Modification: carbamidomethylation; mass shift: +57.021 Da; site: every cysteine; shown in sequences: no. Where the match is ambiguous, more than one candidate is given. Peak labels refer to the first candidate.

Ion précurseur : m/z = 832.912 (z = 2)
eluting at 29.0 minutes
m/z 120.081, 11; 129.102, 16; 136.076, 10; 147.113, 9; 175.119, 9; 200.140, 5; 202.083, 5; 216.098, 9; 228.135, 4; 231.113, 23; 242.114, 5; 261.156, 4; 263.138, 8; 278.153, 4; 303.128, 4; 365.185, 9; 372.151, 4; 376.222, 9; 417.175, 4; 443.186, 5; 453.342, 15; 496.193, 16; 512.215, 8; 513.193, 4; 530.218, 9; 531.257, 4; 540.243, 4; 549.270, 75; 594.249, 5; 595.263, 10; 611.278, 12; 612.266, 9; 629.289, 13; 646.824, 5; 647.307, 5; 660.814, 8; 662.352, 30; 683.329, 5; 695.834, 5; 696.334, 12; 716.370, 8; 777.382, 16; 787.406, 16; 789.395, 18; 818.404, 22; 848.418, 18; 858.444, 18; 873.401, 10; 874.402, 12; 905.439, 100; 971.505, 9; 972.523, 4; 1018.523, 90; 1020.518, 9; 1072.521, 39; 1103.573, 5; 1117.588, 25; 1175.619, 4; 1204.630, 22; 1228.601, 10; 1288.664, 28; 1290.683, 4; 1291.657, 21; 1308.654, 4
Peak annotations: 905.439 is y(9), 1018.523 is y(10), 549.270 is y(5), 662.352 is y(6), 1117.588 is y(11), 1204.630 is y(12), 1291.657 is y(13), 848.418 is y(8), 129.102 is y(1)-H2O, 777.382 is y(7), 629.289 is b(7)-H2O, 365.185 is y(3), 147.113 is y(1), 216.098 is internal TN, 530.218 is b(6)-H2O, 443.186 is b(5)-H2O, 242.114 is b(3)-H2O, 202.083 is internal NS, 303.128 is internal STN, 278.153 is y(2), 531.257 is y(5)-H2O
Best hit: ASTNSSVLGADLPSSMK 99%
Modified residues: none
Elemental formula: C68H117N19O27S
Explained intensity: 53%
Organism: Homo sapiens
Neutral mass: 1663.809 Da
Residues the ladder does not order: A1-N4, P13-S14

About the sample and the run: Sample species: Homo sapiens. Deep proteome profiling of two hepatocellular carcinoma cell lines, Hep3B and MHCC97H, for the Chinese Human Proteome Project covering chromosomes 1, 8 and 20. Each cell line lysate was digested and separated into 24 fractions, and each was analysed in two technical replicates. Sample conditions: run type: fraction series; strain: Hep3B; material: cells; health: hepatocellular carcinoma; method: Q Exactive, data-dependent LC-MS/MS; fraction: fraction 5. MS2 fragmentation method: HCD.